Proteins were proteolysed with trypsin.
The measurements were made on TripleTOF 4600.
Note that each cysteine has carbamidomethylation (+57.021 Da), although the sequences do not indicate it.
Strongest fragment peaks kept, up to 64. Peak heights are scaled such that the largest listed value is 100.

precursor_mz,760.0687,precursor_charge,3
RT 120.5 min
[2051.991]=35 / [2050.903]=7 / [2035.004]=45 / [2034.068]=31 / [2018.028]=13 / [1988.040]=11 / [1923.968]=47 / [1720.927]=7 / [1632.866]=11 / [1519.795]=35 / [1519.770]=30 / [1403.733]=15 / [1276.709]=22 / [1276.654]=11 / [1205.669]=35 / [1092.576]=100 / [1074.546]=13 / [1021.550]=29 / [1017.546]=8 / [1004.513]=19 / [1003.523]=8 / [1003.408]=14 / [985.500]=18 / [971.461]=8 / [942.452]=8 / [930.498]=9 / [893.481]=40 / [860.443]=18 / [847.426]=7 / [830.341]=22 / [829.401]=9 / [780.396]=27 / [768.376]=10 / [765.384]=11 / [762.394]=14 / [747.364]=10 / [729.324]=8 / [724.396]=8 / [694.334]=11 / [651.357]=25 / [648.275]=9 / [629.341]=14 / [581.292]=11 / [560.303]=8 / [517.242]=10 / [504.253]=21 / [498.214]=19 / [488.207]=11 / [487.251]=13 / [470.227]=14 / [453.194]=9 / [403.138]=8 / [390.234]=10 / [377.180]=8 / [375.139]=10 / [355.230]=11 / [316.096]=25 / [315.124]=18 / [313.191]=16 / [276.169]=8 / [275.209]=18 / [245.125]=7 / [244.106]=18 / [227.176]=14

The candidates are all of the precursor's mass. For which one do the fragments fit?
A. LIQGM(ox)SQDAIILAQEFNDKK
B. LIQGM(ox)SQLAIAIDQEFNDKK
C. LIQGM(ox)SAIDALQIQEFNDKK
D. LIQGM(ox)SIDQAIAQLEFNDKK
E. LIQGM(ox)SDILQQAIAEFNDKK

(D)
Counting the matched b and y ions gives 12 for A, 10 for B, 11 for C, 16 for D and 10 for E.

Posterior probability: 0.99
Peak assignments: y9 (1092.576), y17 (1923.968), y18-NH3 (2035.004), y7 (893.481), y18 (2051.991), y10 (1205.669), y13 (1519.770), y8 (1021.550), y6 (780.396), y5 (651.357), y11 (1276.709), y8-NH3 (1004.513), y2 (275.209), y15++ (860.443), int. QAI (313.191), b2 (227.176), y6-H2O (762.394), y4-NH3 (487.251), y9-H2O (1074.546), b3 (355.230), y14 (1632.866), y3 (390.234), y8-H2O (1003.523)